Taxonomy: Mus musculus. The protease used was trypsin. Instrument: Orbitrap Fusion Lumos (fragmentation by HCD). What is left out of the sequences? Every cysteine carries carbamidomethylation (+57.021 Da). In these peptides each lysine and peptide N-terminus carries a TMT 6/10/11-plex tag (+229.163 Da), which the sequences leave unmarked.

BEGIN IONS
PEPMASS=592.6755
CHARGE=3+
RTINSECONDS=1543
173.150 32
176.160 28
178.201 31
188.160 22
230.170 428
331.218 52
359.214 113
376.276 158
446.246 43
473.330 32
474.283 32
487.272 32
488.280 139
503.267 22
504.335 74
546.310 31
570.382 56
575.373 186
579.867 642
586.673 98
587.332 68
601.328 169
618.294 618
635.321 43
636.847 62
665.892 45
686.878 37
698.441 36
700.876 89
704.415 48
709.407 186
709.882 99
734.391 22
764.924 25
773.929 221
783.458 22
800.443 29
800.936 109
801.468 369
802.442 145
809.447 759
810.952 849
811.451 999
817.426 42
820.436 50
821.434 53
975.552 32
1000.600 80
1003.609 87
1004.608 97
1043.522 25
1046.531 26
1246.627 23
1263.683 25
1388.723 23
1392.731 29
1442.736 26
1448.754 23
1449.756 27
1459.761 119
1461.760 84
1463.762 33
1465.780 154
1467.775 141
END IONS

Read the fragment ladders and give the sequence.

The precursor m/z of 592.6755 at charge 3+ translates to a neutral mass of 1775.005 Da.

y ions read from the C-terminal end; the starting point is water plus a proton (19.018):
y1 376.276: +357.258 = K(+229.16)
y2 504.335: +128.059 = Q
y3 575.373: +71.038 = A
y4 704.415: +129.042 = E
y5 801.468: +97.053 = P
Intact peptide (MH+) less the final y ion: 974.54 = unidentified residues

b series, read from the N-terminus, beginning at a proton (1.007):
b1 359.214: +358.207 = E with the terminal +229.16
b2 446.246: +87.032 = S
b3 503.267: +57.021 = G
b4 618.294: +115.027 = D
b5 975.552: +357.258 = K(+229.16)

Peptide matched to the spectrum: ESGDKPEAQK, computed mass 1775.003 Da.

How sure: 0.99
Matched peaks: 230.170: tag ion, 331.218: a1, 359.214: b1, 376.276: y1, 446.246: b2, 488.280: b5²⁺, 503.267: b3, 504.335: y2, 575.373: y3, 579.867: y6²⁺, 586.673: prec-H2O³⁺, 601.328: b7²⁺, 618.294: b4, 636.847: b8²⁺, 665.892: y8²⁺, 700.876: b9²⁺, 704.415: y4, 709.407: y9²⁺, 783.458: y5-H2O, 801.468: y5, 975.552: b5